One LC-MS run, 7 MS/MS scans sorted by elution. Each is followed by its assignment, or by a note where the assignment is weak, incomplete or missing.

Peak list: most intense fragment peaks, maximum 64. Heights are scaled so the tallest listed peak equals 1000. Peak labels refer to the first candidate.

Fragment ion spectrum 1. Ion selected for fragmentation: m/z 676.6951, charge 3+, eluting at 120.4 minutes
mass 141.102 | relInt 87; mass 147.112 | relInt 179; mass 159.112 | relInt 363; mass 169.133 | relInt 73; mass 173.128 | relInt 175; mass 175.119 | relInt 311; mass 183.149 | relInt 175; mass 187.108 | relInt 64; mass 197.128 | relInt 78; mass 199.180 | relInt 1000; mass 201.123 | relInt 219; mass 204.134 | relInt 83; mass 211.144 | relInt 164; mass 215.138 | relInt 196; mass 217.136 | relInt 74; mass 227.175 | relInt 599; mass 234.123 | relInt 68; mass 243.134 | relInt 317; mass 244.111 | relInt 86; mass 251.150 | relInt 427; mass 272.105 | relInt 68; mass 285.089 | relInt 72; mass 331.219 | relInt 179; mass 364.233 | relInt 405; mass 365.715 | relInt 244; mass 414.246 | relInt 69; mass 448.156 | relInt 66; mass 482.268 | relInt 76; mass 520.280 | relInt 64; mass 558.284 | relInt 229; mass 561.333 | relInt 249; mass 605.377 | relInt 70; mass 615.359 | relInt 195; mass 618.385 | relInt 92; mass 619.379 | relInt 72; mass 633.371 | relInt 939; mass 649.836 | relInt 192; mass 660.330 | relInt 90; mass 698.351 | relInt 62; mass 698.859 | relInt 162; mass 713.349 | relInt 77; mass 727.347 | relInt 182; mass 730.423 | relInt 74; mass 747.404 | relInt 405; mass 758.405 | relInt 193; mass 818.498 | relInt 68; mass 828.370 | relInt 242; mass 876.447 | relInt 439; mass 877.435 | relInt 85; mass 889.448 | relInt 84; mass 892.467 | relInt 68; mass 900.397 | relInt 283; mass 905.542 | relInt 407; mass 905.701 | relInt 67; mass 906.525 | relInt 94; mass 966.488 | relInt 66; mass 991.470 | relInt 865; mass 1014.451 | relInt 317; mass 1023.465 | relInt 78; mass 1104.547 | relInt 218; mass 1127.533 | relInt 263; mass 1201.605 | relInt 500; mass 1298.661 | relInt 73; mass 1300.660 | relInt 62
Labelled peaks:
633.371	b6
991.470	y9
1201.605	y11
876.447	y8
251.150	b2
364.233	b3
747.404	y7
159.112	internal VS-CO
175.119	y1
561.333	y5
365.715	b7²⁺
201.123	internal SL
1104.547	y10
615.359	b6-H2O
649.836	y12²⁺
173.128	internal SL-CO
183.149	internal LP-CO
211.144	internal LP
906.525	b9-H2O
730.423	b7
1298.661	y12
605.377	a6
414.246	b8²⁺
187.108	internal VS
698.351	y13²⁺
Putative peptide: LHLPTAPPPLN[Deamidated]EGESLVSR
Match confidence: high, 99%

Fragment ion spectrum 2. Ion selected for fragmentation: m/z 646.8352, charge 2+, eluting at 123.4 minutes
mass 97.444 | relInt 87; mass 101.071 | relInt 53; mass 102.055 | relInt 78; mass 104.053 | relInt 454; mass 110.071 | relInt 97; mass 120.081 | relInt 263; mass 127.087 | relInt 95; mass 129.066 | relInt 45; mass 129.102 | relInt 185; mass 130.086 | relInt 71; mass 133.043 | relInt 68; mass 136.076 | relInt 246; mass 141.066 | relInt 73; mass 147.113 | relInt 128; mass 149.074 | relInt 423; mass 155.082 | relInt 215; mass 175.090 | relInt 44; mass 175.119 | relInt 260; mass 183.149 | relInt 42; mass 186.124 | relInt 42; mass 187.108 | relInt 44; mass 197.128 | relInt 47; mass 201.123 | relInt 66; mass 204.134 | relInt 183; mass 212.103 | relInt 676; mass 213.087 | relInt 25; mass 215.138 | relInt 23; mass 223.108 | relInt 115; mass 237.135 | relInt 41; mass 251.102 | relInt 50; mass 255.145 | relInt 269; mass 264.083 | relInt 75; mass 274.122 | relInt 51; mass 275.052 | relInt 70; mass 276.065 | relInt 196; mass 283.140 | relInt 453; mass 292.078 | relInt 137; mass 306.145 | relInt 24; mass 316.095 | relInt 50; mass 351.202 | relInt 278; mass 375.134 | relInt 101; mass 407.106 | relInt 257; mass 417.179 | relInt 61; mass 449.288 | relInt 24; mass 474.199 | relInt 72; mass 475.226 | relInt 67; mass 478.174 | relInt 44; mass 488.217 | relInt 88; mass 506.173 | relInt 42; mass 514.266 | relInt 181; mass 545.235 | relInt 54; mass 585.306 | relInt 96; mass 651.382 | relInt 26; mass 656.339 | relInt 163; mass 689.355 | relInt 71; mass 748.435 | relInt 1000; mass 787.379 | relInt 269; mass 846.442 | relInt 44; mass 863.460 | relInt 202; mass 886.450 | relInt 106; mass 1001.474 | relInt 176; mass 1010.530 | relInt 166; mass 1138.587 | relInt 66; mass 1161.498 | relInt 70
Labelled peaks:
748.435	y6
212.103	b3
283.140	b4
255.145	a4
120.081	imm(F)
175.119	y1
136.076	imm(Y)
155.082	b2
863.460	y7
1001.474	b10-H2O
1010.530	y8
127.087	a2
1138.587	y10
545.235	b6
101.071	internal GA-CO
197.128	internal TL-H2O
129.066	internal GA
846.442	y7-NH3
651.382	y5
213.087	internal DP
215.138	internal TL
Putative peptide: [Delta:H(2)C(2)]-AGGAFDPYTLVR
Match confidence: fairly high, 85%

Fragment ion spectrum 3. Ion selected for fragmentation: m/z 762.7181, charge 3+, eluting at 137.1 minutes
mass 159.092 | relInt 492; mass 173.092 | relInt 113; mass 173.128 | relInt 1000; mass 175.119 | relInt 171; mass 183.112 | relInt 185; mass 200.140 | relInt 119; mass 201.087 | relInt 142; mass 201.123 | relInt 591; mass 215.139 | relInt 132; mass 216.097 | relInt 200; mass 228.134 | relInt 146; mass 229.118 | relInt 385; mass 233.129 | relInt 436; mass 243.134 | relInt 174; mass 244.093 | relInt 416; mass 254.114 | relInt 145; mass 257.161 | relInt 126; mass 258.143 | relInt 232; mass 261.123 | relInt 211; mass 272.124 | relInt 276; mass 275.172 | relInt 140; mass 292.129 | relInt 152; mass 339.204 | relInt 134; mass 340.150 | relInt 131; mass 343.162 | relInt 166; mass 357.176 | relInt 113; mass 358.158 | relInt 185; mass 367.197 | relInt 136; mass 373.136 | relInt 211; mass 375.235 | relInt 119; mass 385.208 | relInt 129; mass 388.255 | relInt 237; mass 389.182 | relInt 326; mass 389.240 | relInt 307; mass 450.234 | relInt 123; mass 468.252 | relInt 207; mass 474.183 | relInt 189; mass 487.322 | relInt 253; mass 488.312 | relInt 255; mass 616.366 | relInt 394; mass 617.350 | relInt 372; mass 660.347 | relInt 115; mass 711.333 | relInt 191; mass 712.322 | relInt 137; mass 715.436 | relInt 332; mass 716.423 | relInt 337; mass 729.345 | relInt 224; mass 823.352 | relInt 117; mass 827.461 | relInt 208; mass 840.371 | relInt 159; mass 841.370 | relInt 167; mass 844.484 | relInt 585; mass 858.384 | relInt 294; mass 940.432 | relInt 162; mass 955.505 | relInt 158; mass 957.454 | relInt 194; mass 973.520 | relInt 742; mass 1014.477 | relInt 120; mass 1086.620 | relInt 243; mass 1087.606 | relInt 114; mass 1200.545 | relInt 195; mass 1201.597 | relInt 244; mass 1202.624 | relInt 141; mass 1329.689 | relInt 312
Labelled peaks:
973.520	y8
201.123	internal EV-CO
844.484	y7
244.093	internal NE
616.366	y5
229.118	internal EV
715.436	y6
1329.689	y12
858.384	b8
272.124	b3
487.322	y4
388.255	y3
258.143	y2-NH3
729.345	b7
373.136	internal NEE
216.097	internal TN
1200.545	b12
957.454	b9
711.333	b7-H2O
474.183	internal TNEE
358.158	internal EEV
243.134	internal LE
841.370	b8-H2O M+1
343.162	internal VGAD
940.432	b9-NH3
840.371	b8-H2O
955.505	y8-H2O
228.134	internal VGA
254.114	b3-H2O
201.087	b2
275.172	y2
712.322	b7-NH3
367.197	b4-H2O
215.139	internal LT
340.150	internal EEV-H2O
385.208	b4
257.161	y2-H2O
1014.477	b10
357.176	internal EVGA
173.092	a2
Putative peptide: EAALTNEEVGADLEQ[Deamidated]VEVLQK
Match confidence: fairly high, 90%

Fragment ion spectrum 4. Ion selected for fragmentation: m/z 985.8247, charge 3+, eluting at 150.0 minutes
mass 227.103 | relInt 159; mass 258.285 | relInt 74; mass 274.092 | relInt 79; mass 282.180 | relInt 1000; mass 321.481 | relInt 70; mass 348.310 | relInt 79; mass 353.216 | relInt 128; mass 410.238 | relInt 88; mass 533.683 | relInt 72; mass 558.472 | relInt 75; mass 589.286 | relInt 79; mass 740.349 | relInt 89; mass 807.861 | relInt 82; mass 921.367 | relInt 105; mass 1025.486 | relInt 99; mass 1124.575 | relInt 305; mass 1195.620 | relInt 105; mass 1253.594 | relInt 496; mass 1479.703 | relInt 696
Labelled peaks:
282.180	b3
1479.703	y13
1253.594	y11
227.103	internal PE
353.216	b4
740.349	y6
410.238	b5
Putative peptide: [Delta:H(2)C(2)]-AALAGGTTMIIDHVVPEPESSLTEAYEK
Match confidence: low, 40%

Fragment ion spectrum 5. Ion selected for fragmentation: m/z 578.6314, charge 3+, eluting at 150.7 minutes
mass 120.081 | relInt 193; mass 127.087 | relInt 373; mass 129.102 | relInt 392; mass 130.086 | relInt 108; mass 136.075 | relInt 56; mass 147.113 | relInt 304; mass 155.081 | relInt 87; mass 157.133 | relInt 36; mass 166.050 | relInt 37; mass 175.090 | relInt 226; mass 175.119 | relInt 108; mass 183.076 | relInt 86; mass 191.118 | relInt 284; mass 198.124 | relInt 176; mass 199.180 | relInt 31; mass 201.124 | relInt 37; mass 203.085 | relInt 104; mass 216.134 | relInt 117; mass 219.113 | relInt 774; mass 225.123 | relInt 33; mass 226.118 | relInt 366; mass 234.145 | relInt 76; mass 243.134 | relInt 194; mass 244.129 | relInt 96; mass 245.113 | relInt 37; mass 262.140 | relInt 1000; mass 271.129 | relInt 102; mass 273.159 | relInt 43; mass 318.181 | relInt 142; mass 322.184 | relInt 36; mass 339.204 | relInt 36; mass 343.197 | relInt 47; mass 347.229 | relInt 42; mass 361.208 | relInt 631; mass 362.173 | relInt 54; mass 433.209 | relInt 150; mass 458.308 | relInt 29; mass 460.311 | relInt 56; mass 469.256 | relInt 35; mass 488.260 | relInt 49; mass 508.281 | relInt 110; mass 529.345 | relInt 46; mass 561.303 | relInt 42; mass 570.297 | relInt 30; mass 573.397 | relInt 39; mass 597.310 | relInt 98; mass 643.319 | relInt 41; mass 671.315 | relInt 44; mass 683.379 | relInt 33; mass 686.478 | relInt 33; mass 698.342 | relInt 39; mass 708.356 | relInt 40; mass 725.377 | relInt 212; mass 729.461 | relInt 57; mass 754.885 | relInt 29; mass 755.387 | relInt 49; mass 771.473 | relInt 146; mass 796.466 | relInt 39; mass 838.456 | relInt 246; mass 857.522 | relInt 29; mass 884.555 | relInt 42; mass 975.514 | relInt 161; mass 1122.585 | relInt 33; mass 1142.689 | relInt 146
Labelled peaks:
226.118	b2
838.456	y6
725.377	y5
120.081	imm(F)
198.124	a2
975.514	y7
175.119	y1
597.310	y4
488.260	y7²⁺
755.387	y12²⁺ M+1
698.342	y11²⁺
322.184	y2
339.204	b3
469.256	y3
1122.585	y8
754.885	y12²⁺
Putative peptide: [Delta:H(2)C(2)]-AQLADSFHLQQFFR
Match confidence: fairly high, 85%

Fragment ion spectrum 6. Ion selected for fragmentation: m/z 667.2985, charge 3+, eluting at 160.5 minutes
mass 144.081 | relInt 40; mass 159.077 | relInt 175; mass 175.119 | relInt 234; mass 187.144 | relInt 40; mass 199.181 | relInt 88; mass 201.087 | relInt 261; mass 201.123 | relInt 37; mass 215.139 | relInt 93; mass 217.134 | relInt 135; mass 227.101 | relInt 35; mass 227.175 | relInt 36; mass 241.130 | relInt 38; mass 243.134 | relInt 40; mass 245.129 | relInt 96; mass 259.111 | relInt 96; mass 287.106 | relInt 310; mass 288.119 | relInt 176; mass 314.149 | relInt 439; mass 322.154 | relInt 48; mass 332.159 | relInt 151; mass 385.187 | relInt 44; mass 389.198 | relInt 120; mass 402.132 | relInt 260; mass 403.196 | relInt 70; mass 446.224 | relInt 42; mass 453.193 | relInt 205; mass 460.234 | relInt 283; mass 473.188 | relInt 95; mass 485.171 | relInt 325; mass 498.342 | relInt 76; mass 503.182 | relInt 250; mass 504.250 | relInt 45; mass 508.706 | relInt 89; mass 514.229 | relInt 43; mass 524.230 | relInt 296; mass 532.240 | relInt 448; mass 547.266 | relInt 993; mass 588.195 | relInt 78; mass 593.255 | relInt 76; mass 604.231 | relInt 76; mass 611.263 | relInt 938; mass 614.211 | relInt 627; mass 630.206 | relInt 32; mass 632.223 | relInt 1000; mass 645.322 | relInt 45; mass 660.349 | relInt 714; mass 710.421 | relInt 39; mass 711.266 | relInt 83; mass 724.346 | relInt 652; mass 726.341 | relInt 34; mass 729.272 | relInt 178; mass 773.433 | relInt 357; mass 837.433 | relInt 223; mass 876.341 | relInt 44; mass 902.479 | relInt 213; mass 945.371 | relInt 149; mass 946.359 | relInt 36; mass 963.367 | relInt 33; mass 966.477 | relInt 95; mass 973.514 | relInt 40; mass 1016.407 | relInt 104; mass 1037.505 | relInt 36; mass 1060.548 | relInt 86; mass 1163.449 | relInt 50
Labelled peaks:
632.223	b5
547.266	y5-CH4SO
611.263	y5
660.349	y6-CH4SO
724.346	y6
614.211	b5-H2O
532.240	internal PFSAE
314.149	internal PFS-H2O
773.433	y7-CH4SO
485.171	b4-H2O
287.106	b2
524.230	y4
460.234	y4-CH4SO
201.087	internal AE
402.132	b3
503.182	b4
175.119	y1
837.433	y7
902.479	y8-CH4SO
453.193	y3
729.272	b6
288.119	internal SAE
159.077	internal SA
332.159	internal PFS
945.371	b8-H2O
217.134	internal PF-CO
389.198	y3-CH4SO
1016.407	b9-H2O
245.129	internal PF
259.111	a2
966.477	y8
215.139	internal EL-CO
199.181	internal LL-CO
1060.548	y10-CH4SO
711.266	b6-H2O
604.231	a5
593.255	y5-H2O
403.196	internal PFSA
1163.449	b10
322.154	y2
645.322	internal PFSAEL
876.341	b7
243.134	internal EL
973.514	y9-CH4SO
201.123	internal LS
227.175	internal LL
1037.505	y9
227.101	y3²⁺
963.367	b8
Putative peptide: [Delta:H(2)C(2)]-MEDTEPFSAELLSAMM[Oxidation]R
Match confidence: fairly high, 85%

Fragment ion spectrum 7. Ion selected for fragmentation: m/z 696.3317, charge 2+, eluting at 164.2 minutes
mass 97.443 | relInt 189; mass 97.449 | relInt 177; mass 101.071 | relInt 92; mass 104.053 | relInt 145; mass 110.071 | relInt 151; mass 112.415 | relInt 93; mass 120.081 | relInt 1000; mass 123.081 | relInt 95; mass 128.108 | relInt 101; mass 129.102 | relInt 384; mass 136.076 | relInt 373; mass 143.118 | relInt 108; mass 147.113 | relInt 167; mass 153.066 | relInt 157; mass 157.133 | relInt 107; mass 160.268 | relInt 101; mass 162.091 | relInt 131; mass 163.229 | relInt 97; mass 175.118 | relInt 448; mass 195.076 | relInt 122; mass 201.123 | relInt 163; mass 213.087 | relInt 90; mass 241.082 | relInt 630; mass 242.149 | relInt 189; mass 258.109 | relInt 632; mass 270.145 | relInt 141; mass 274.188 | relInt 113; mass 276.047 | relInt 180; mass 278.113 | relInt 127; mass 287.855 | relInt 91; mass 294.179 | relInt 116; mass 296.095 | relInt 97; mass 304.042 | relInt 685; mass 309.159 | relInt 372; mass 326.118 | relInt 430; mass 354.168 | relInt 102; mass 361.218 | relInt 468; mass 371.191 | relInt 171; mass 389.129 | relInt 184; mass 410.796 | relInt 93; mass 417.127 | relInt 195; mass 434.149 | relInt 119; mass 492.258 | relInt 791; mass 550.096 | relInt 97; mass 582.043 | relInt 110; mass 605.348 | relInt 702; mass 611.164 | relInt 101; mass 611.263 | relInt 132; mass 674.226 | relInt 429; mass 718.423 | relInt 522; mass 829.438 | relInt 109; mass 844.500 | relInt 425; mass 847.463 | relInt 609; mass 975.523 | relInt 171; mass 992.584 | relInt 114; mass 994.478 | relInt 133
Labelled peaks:
492.258	y4
605.348	y5
304.042	b2
258.109	internal QE
847.463	y7
718.423	y6
361.218	y3
175.118	y1
674.226	b5
417.127	b3
242.149	internal IQ
389.129	a3
276.047	a2
371.191	internal IQE
975.523	y8
104.053	imm(M)
274.188	y2
101.071	imm(Q)
Putative peptide: C[Pyro-carbamidomethyl]C[Carbamidomethyl]IQELLMSVR
Match confidence: fairly high, 90%

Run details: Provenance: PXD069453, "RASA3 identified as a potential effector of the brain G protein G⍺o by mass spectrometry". The sample was obtained from Mus musculus. The sample: material: whole brain lysate immunoprecipitate; treatment: anti-Gαo IP, GDP; dose: 100 µM nucleotide; extract: gel plug in-gel tryptic digest. Peptides were generated by digestion with trypsin. Spectra from Q Exactive Plus, fragmentation method HCD.